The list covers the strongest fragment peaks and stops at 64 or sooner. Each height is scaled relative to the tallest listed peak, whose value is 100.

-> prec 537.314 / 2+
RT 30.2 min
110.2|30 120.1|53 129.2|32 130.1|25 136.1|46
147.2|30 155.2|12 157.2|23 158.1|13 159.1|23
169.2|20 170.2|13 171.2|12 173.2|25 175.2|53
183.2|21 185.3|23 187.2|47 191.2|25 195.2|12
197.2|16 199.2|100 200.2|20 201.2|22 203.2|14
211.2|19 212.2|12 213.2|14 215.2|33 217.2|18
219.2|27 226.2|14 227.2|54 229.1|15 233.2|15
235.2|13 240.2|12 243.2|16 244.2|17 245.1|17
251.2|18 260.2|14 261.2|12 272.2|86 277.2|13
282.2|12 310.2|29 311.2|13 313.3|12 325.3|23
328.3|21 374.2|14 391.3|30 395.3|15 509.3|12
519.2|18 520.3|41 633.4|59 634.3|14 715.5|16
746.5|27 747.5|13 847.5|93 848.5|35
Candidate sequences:
1) LTLLLESER [uncertain]
2) ILTLLESER [outside chance]
3) LLTLLESER [outside chance]
Measured neutral mass: 1072.613 Da
Assignments under the best match:
- 157.2: y1-H2O
- 175.2: y1
- 187.2: a2
- 197.2: b2-H2O
- 215.2: b2
- 310.2: b3-H2O
- 328.3: b3
- 391.3: y3
- 520.3: y4
- 633.4: y5
- 634.3: y5 13C
- 746.5: y6
- 747.5: y6 13C

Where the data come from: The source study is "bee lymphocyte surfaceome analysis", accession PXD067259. The sample was sourced from Apis mellifera. Recorded for this sample: material: hemocytes; extract: cell-surface tryptic shaving peptides. For digestion, trypsin was used. Spectra were recorded on Orbitrap Exploris 240 using HCD fragmentation. Fragments were measured at unit resolution, so match them within 0.5 m/z.